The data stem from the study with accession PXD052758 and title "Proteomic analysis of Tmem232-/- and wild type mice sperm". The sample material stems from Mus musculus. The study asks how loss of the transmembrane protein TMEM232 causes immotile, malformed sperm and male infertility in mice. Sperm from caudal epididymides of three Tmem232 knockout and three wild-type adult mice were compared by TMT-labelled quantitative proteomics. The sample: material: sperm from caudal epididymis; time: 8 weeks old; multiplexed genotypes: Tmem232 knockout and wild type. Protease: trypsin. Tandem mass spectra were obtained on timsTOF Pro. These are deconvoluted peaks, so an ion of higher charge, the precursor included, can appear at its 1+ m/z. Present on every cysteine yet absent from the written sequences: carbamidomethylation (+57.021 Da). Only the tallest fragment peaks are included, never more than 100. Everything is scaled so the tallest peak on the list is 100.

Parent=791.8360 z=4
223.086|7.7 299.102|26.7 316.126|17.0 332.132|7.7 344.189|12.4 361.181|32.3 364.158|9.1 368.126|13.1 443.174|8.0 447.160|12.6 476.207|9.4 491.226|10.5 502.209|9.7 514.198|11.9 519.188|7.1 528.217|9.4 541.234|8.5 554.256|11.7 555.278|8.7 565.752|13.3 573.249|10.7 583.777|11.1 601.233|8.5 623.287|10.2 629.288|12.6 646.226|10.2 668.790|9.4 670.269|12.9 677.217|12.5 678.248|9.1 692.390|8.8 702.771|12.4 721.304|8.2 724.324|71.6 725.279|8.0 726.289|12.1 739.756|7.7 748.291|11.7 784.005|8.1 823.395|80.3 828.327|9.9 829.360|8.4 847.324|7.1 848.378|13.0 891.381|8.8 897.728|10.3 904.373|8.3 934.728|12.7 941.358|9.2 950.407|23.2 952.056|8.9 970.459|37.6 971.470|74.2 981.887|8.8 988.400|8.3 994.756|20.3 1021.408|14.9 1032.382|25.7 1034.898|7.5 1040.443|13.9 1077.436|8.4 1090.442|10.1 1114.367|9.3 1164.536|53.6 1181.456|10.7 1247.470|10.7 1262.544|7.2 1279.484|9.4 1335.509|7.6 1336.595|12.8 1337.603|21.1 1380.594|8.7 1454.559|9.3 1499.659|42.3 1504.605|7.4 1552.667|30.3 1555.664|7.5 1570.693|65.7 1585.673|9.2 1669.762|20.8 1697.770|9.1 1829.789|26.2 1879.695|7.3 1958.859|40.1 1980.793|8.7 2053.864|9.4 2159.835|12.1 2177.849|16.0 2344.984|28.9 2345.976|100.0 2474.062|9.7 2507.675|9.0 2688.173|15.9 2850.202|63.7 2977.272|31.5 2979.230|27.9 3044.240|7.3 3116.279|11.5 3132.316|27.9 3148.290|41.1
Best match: WECTNKPCMGACVAYGDGHFVTFDGER (prob. 0.99)
Calculated mass: 3163.3045 Da; Share of listed intensity explained: 41%
Explained peaks:
  316.126 b2
  361.181 y3
  476.207 y4
  554.256 y9(2+)
  623.287 y5
  668.790 y12(2+)
  677.217 int PCMGAC
  724.324 y6
  739.756 b12-17(2+)
  748.291 b12(2+)
  823.395 y7
  950.407 y25(3+)
  970.459 y8
  1164.536 y10
  1247.470 b10-17
  1262.544 y11-17
  1335.509 b11
  1336.595 y12
  1499.659 y13
  1552.667 y14-18
  1570.693 y14
  1669.762 y15
  1829.789 y16
  2177.849 b19-17
  2345.976 y21
  2474.062 y22